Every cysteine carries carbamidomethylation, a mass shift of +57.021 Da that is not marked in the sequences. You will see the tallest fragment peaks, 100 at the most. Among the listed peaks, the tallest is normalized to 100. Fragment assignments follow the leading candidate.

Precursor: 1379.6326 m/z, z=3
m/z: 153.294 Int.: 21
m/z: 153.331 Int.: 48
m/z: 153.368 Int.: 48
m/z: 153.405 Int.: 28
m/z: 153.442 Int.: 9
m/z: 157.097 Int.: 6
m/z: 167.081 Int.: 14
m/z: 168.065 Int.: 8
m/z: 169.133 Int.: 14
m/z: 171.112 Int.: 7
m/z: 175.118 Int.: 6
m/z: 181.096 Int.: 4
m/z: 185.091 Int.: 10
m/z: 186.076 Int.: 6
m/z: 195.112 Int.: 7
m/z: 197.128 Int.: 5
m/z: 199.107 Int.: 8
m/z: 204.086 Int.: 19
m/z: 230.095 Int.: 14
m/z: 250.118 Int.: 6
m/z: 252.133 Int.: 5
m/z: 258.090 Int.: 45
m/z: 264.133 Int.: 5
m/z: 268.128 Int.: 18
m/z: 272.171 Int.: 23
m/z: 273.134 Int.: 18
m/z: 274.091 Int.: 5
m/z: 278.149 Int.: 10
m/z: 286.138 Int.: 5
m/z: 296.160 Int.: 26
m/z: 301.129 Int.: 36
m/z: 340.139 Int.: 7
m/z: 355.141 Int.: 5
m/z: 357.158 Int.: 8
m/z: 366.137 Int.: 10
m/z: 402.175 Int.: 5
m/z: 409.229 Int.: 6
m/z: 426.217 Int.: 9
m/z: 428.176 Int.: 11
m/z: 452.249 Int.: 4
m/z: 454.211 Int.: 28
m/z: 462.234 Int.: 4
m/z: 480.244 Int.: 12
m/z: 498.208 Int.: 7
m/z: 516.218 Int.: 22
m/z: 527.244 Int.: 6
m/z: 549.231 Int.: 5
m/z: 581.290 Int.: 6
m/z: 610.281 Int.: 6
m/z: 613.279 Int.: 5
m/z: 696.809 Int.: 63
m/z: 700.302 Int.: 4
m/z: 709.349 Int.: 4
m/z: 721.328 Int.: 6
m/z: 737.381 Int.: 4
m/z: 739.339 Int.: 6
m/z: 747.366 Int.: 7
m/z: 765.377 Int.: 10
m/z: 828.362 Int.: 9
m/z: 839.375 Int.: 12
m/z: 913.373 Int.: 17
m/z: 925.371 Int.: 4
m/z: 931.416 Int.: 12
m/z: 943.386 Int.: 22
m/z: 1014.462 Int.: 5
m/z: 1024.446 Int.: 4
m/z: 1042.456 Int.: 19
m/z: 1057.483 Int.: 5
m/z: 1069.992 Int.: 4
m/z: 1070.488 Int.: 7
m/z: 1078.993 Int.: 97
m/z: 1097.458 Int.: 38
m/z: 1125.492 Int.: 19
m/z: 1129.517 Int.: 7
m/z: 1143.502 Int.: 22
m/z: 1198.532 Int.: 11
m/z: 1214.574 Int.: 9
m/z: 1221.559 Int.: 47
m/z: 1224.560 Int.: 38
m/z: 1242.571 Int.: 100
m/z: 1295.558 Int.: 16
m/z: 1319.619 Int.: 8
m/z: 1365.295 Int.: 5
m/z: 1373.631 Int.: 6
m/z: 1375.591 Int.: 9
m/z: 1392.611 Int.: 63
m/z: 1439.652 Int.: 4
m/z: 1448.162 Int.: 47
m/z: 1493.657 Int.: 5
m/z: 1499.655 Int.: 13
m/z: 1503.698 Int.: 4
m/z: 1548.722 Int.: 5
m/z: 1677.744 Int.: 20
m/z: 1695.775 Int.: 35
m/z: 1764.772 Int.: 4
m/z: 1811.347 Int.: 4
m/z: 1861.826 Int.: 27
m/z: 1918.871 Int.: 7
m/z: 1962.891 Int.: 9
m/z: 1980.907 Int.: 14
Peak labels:
ion	m/z
y1 +R	175.118
y2 +P	272.171
y3 +H	409.229
y7	913.373
y9 +PS	1097.458
y9^2+	549.231
y11 +PT	1295.558
y12 +P	1392.611
y12^2+	696.809
y13 +T	1493.657
y15 +PS	1677.744
y15^2+	839.375
y16 +S	1764.772
y17 +P	1861.826
y17^2+	931.416
y20^2+ +PPT	1078.993
y21^2+ +T	1129.517
y23^2+ +PS	1221.559
y25^2+ +PV	1319.619
y27^2+ +PC	1448.162
y34^2+	1811.347
y36^2+ +TN	1918.871
b2 +HY	301.129
b3 +T	402.175
b4 +N	516.218
b6 +PS	700.302
b7 +Q	828.362
b8 +D	943.386
b9 +V	1042.456
b10 +T	1143.502
b11 +V	1242.571
b13 +PC	1499.655
b15 +PV	1695.775
b18 +PST	1980.907
y12-NH3	1375.591
y20-H2O^2+	1069.992
y20-NH3^2+	1070.488
y27-NH3^2+	1439.652
b4-H2O	498.208
b8-H2O	925.371
b9-H2O	1024.446
b10-H2O	1125.492
b11-H2O	1224.560
a2	273.134
a9	1014.462
a11	1214.574
precursor-H2O^3+	1373.631
int PS-CO	157.097
int PS-H2O	167.081
int VP-CO	169.133
int TP-CO	171.112
int TP-H2O	181.096
int PS	185.091
int PP	195.112
int VP	197.128
int TP	199.107
int PC-CO	230.095
int PC	258.090
int PST-H2O	268.128
int TPP-H2O	278.149
int PST	286.138
int TPP	296.160
int PCP	355.141
int VPC	357.158
int PSQD	428.176
int VPCP	454.211
int PSTPP	480.244
int PSQDV	527.244
int PSTPPT	581.290
Interpretation: HYTNPSQDVTVPCPVPSTPPTPSPSTPPTPSPSCCHPR, firm
Mods: only the fixed ones; Molecular formula: C177H270N50O59S3; Matched intensity: 79%; Bonds covered: 24 of 37; Observed mass: 4135.876 Da; Residues the ladder does not order: H1-Y2, P5-S6, P12-C13, P14-V15, P16-S17, P19-T21, P24-S25, P28-T29, P30-S31, P32-C35

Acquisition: Protease for the digest: trypsin. For these spectra the fragmentation method was HCD.